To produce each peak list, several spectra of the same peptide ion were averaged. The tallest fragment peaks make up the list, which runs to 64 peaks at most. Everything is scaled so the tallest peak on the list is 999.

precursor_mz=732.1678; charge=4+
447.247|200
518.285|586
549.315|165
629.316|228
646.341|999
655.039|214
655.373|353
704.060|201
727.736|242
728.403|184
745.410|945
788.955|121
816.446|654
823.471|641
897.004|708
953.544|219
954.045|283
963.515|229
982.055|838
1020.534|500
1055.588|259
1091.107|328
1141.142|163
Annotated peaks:
y5 447.247
y6 518.285
y7 646.341
y8 745.410
y9 816.446
y10 963.515
y11 1020.534
b15++ 823.471
b15+++ 549.315
b16++ 897.004
b17++ 953.544
b18++ 982.055
b18+++ 655.039
b19++ 1055.588
b19+++ 704.060
b20++ 1091.107
b20+++ 727.736
y7-NH3 629.316
b18+++ M+1 655.373
b17++ M+1 954.045
Hits:
1. LQLAEIKHARLAMVAFLGFAVQAAATGK (highly likely)
Modified residues: none | Elemental formula: C134H221N37O34S | Cleavages seen: 9 of 27

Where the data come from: Species: Zea mays. Peptide fragmentation: CID.